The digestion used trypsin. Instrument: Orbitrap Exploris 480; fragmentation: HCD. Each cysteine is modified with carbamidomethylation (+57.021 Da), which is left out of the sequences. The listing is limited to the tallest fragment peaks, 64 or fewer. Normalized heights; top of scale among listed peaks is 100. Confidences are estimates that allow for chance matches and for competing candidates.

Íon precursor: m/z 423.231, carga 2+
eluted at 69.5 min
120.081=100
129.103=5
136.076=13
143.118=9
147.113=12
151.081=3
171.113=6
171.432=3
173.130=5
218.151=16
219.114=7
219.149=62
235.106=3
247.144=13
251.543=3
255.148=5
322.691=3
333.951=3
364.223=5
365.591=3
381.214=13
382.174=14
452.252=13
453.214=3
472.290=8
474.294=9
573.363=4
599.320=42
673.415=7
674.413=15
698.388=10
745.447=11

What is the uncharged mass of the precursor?
It comes to 844.447 Da, via (m/z − 1.00728) × 2.

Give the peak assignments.
147.11 → y1
218.15 → y2
381.21 → y3
452.25 → y4
599.32 → y5
698.39 → y6
247.14 → b2
129.10 → y1-H2O
219.15 → a2
219.11 → int. FA
235.11 → int. AY
382.17 → int. FAY
453.21 → int. FAYA
120.08 → immonium F
136.08 → immonium Y

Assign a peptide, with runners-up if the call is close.
- FVFAYAK - 0.99

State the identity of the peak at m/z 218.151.
Ion y2 is the peak at m/z 218.151: the last 2 residues (AK), charge 1+.

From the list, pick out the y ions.
y1, y2, y3, y4, y5 and y6.